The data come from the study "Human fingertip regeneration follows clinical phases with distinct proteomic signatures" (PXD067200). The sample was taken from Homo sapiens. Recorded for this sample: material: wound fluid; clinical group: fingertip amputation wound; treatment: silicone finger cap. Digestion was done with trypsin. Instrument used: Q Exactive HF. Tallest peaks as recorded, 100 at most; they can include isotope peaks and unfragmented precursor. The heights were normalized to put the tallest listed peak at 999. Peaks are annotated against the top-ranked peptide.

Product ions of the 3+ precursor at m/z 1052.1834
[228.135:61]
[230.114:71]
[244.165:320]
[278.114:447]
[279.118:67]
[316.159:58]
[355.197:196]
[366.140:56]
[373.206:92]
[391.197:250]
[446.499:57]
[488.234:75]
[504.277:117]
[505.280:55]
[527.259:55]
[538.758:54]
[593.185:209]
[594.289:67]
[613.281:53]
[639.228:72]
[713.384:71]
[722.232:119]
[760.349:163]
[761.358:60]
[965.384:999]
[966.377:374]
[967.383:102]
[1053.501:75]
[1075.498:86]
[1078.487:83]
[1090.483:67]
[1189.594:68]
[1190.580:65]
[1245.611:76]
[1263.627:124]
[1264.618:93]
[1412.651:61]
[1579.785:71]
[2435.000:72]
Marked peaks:
y2+	244.165
y3+	373.206
y4+	488.234
y5+	639.228
y8+	965.384
y9+	1078.487
b2+	278.114
b3+	391.197
b4+	504.277
b10+	1263.627
y3-H2O+	355.197
y19-H2O++	1075.498
b10-H2O+	1245.611
int. NI	228.135
int. QT	230.114
int. PQTC[Trioxidation]D	593.185
int. PEKEE	613.281
int. PQTC[Trioxidation]DE	722.232
int. PEKEEF	760.349
b2+ 13C	279.118
b4+ 13C	505.280
int. PEKEEF 13C	761.358
Best candidate: YNILPEKEEFPFALGVQTLPQTC[Trioxidation]DEPK, probability 40%
Measured neutral mass: 3153.528 Da